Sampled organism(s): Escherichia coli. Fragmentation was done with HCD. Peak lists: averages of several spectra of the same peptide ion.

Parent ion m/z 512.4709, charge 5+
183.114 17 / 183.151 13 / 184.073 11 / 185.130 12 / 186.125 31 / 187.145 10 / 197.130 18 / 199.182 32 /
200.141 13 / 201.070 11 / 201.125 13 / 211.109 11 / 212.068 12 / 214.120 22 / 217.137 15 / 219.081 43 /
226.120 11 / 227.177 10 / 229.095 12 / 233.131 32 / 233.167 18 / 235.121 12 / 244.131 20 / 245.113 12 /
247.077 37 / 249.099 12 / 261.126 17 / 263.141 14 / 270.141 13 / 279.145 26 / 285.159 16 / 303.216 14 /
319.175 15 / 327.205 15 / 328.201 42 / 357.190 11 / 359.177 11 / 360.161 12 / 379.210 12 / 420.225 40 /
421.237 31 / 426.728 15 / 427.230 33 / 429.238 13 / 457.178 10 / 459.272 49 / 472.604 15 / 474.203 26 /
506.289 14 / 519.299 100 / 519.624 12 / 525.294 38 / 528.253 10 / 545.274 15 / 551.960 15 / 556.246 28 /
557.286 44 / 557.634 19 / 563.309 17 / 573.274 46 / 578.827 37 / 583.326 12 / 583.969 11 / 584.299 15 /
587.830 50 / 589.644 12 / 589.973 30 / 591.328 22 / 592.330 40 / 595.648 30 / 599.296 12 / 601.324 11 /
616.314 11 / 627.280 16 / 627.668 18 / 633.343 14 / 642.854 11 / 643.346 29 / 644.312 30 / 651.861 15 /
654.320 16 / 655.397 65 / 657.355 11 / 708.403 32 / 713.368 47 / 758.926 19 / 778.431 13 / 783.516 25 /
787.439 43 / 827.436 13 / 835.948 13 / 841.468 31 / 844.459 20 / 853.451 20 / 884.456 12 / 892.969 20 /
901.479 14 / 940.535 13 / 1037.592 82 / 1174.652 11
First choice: N[+0.9840]MINVALNNGTLQHPVKGVHTGSR
Conf.: fairly high, 85%
Runners-up: NMIN[+0.9840]VALNNGTLQHPVKGVHTGSR [very low, 10%]
Positional isomers that this scan does not fully resolve.
PTMs: deamidation on N1 | Theoretical neutral mass: 2557.3183 Da | Cleavages seen: 19 of 23 | Species: Escherichia coli | Residues the ladder does not order: N1-M2, G18-V19, G22-R24
Assigned peaks for the first candidate: int(AL) at 185.130; int(KG) at 186.125; int(PV) at 197.130; int(NV) at 214.120; a2+ at 219.081; int(NN) at 229.095; int(HP) at 235.121; b2+ at 247.077; y5-H2O++ at 270.141; y5++ at 279.145; int(NVA) at 285.159; y3+ at 319.175; int(INV) at 327.205; y7++ at 357.190; int(MIN) at 359.177; b3+ at 360.161; int(LQH) at 379.210; y4+ at 420.225; y8++ at 421.237; b4-NH3+ at 457.178; y13+++ at 472.604; b4+ at 474.203; y14+++ at 506.289; y10++ at 519.299; y15+++ at 525.294; a5+ at 545.274; b5-NH3+ at 556.246; y5+ at 557.286; y16+++ at 563.309; b5+ at 573.274; y11-H2O++ at 578.827; y11++ at 587.830; y17+++ at 601.324; a6+ at 616.314; b6-NH3+ at 627.280; y12-H2O++ at 642.854; y12-NH3++ at 643.346; b6+ at 644.312; y12++ at 651.861; y13++ at 708.403; y7+ at 713.368; y14++ at 758.926; y15-H2O++ at 778.431; y15++ at 787.439; y16-NH3++ at 835.948; y8+ at 841.468; y16++ at 844.459; precursor+++ at 853.451; y17-NH3++ at 892.969; y17++ at 901.479; y9+ at 940.535; y10+ at 1037.592; y11+ at 1174.652